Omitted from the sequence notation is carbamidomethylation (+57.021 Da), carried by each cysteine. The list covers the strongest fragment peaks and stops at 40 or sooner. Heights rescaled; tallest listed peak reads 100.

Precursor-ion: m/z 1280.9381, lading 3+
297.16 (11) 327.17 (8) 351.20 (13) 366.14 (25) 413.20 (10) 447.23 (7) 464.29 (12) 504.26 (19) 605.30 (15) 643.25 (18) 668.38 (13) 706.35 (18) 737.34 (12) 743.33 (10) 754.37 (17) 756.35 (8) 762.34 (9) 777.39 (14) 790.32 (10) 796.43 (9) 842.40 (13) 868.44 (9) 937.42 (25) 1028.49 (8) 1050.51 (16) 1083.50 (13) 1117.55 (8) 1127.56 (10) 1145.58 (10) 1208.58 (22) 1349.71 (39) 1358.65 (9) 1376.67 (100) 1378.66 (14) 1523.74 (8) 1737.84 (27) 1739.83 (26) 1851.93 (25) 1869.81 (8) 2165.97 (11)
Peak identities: no assignments
Proposed peptide: none found

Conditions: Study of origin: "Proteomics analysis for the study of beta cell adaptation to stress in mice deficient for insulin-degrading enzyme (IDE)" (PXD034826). The biological material was derived from Mus musculus. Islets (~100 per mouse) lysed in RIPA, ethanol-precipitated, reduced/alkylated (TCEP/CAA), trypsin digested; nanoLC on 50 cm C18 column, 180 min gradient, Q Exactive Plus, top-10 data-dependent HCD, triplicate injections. Enzyme: trypsin. Charge deconvolution was applied to those fragments whose charge was readable.